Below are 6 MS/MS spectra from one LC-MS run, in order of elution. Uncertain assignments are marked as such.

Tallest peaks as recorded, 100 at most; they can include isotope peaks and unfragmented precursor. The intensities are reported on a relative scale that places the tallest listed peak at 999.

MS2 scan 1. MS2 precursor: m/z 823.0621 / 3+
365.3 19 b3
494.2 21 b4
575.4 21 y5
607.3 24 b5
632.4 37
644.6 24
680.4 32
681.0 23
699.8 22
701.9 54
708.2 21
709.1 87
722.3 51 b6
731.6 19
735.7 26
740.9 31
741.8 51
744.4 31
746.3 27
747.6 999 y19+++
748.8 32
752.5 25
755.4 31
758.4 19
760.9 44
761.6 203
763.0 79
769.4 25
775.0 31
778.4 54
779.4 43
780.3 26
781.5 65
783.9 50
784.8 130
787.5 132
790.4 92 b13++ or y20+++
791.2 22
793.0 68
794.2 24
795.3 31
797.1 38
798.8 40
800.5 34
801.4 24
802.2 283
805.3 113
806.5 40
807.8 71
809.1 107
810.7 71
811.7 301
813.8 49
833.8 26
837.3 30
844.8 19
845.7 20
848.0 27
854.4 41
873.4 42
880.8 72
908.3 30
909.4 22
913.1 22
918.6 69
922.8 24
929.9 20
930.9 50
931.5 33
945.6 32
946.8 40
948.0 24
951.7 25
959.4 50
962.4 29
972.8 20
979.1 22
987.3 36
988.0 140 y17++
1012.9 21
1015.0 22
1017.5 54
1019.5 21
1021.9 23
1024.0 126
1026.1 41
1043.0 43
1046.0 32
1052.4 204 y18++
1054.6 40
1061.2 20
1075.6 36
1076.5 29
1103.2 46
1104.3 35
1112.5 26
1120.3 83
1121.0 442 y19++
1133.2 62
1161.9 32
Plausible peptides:
#1 VQHELDE[+57.0215]AEERADIAESQVNK | 35%
#2 VQHELD[+57.0215]EAEERADIAESQVNK | 15%
#3 VQHELDEAE[+57.0215]ERADIAESQVNK | 5%
#4 VQHELDEAEERAD[+57.0215]IAESQVNK | 5%
Measured neutral mass: 2466.164 Da

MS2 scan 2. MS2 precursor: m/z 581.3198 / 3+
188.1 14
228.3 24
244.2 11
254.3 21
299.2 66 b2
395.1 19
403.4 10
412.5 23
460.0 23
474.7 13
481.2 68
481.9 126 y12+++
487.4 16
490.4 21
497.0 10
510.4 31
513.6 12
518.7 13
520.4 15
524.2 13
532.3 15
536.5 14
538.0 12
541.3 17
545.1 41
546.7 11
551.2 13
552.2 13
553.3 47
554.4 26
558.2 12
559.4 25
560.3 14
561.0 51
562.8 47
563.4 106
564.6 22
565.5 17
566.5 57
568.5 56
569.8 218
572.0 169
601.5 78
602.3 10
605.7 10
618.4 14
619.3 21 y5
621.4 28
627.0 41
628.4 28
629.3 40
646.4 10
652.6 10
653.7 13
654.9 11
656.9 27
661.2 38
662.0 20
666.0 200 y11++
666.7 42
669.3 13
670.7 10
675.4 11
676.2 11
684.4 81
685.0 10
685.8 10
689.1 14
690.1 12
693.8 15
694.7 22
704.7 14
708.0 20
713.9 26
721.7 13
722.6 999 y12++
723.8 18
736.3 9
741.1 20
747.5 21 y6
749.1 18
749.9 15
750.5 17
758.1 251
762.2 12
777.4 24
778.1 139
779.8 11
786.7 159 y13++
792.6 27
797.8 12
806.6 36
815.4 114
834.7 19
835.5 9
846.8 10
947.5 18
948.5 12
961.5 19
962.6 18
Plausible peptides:
#1 [+57.0215]-IQLELNQVKSEIDR | 65%
Measured neutral mass: 1740.938 Da

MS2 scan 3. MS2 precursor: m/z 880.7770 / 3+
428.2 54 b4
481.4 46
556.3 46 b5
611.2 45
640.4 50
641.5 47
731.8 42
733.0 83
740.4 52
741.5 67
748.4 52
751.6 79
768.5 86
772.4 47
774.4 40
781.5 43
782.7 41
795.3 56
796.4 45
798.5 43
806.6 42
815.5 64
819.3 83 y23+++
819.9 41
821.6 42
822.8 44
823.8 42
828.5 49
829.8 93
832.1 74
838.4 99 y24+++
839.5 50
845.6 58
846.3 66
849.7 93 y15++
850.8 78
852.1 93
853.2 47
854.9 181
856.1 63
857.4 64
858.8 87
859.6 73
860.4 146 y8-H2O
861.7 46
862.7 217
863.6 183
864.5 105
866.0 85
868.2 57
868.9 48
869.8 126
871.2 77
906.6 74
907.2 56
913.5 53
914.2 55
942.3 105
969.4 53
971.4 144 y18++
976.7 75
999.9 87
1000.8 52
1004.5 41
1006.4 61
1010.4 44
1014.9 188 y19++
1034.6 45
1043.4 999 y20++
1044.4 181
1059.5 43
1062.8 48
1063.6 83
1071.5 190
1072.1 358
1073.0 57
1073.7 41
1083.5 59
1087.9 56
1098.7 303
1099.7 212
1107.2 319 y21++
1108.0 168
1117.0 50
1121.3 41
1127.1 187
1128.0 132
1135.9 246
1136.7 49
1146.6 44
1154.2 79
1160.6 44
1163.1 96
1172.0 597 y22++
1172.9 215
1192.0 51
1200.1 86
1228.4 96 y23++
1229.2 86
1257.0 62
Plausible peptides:
#1 [+57.0215]-AGLEQGSDAGYLAESQKFGELALTK | 20%
#2 AGLE[+57.0215]QGSDAGYLAESQKFGELALTK | 15%
#3 AGLEQGSDAGYLAESQK[+57.0215]FGELALTK | 15%
#4 AGLEQGSDAGYLAE[+57.0215]SQKFGELALTK | 15%
Measured neutral mass: 2639.309 Da

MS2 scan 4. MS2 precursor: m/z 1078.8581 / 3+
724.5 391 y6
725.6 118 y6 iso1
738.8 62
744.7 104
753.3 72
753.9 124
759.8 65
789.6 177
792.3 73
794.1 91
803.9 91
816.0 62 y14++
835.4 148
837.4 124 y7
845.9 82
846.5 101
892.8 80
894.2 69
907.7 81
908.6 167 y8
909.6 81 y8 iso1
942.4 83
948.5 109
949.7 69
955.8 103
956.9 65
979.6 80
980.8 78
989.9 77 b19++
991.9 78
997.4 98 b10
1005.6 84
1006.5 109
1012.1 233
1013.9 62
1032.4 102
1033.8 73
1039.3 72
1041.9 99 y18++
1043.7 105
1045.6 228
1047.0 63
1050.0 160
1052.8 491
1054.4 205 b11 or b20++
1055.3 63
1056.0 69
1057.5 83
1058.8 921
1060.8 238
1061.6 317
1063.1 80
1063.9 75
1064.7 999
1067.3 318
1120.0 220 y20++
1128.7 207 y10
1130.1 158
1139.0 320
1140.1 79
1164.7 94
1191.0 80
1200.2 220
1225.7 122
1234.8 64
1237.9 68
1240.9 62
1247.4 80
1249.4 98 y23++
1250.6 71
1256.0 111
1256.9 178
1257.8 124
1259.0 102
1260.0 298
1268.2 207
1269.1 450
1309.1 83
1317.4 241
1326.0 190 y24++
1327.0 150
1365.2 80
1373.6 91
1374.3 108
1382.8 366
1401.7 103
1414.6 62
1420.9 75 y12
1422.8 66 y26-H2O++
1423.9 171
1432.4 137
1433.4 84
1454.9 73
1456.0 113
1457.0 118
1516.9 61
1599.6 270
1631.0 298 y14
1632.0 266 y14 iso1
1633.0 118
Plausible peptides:
#1 TTGIVLDSGDGVTHNVPIYEGYALPHAIMR with a calcium ion in place of two protons (+37.947 Da); the site is not settled | 90%
Measured neutral mass: 3233.552 Da

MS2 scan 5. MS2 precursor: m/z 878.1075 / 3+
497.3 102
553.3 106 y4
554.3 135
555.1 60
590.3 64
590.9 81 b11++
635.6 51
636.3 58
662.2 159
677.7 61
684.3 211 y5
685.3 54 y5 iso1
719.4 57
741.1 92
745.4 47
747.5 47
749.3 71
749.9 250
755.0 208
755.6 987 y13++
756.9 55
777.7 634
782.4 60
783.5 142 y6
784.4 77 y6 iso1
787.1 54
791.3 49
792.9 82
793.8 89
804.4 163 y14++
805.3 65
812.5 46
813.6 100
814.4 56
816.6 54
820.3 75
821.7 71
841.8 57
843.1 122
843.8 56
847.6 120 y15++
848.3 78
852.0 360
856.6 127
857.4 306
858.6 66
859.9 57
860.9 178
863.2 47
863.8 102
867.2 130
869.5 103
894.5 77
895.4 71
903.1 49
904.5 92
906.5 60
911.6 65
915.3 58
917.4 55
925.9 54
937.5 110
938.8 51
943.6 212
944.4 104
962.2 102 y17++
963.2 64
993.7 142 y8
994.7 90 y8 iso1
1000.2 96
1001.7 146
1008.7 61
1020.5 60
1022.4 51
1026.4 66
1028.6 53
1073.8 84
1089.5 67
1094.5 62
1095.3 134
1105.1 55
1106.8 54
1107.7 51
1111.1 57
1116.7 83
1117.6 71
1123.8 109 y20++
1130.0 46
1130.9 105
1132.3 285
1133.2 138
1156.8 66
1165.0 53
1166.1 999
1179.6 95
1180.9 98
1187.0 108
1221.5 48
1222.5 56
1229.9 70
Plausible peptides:
#1 C[+57.0215]IIPN[-17.0265]ETKSPGVMDNPLVMHQLR | 60%
Measured neutral mass: 2631.301 Da

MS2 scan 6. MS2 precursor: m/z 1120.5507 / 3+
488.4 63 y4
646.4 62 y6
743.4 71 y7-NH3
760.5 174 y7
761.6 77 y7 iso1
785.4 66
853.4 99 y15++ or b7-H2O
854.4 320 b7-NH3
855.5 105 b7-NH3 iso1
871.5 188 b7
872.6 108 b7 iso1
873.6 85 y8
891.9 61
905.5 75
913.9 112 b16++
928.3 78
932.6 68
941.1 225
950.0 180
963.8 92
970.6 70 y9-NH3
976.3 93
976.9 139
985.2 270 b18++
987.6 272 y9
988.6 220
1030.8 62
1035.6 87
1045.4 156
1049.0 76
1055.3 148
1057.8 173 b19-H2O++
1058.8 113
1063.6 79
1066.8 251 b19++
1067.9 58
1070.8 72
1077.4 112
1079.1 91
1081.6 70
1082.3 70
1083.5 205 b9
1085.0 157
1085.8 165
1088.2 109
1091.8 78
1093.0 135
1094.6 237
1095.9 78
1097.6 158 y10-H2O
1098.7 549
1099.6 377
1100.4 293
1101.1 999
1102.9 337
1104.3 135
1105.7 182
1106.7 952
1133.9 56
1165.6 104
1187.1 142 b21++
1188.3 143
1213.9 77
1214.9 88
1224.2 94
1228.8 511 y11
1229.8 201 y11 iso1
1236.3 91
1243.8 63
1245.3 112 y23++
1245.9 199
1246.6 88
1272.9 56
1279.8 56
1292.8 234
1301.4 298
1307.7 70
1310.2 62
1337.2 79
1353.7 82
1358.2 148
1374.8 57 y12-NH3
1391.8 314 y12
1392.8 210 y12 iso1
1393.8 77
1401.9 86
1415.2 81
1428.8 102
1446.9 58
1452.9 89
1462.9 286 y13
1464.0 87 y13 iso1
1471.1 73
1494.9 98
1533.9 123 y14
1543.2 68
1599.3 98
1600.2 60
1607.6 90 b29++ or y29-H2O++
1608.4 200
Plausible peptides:
#1 QREEQAEPDGTEVADK[+43.0058]AAYLQNLNSADLLK | 40%
Measured neutral mass: 3358.630 Da

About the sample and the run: Sample species: Mus musculus. The sample: strain: C57BL/6J; material: soleus muscle; treatment: hindlimb unloading. The peptides result from digestion with trypsin. What were the spectra measured on? LTQ Orbitrap Elite. Low-resolution MS/MS; allow 0.5 m/z on fragment masses.